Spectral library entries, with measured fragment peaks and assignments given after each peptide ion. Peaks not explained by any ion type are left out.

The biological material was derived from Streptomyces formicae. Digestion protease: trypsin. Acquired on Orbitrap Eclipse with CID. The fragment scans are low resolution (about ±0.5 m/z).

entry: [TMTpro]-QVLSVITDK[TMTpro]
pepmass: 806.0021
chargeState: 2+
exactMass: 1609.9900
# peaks
433.3 ... 49% "b1"
451.4 ... 85% "y1"
532.3 ... 53% "b2"
566.4 ... 23% "y2"
645.5 ... 67% "b3"
667.4 ... 68% "y3"
732.5 ... 35% "b4"
797.1 ... 45% "precursor-H2O++"
813.5 ... 24% "b5-H2O"
831.6 ... 32% "b5"
879.6 ... 18% "y5"
944.6 ... 61% "b6"
1045.7 ... 77% "b7"
1079.8 ... 64% "y7"
1160.7 ... 100% "b8"
1178.8 ... 67% "y8"
Probability correct: 0.99

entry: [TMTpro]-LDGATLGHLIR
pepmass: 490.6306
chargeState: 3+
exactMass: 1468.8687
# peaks
175.1 ... 2% "y1"
288.2 ... 4% "y2"
401.3 ... 7% "y3"
405.3 ... 8% "y7++"
431.7 ... 10% "y8-H2O++"
469.3 ... 10% "y9++"
485.0 ... 100% "precursor-H2O+++"
533.3 ... 6% "b2"
535.3 ... 6% "b8++"
538.4 ... 11% "y4"
590.4 ... 5% "b3"
595.4 ... 29% "y5"
661.4 ... 14% "b4"
662.4 ... 5% "b4 isotope"
708.5 ... 7% "y6"
709.5 ... 3% "y6 isotope"
744.4 ... 9% "b5-H2O"
745.4 ... 5% "b5-H2O isotope"
762.4 ... 9% "b5"
932.6 ... 2% "b7"
Probability correct: 0.99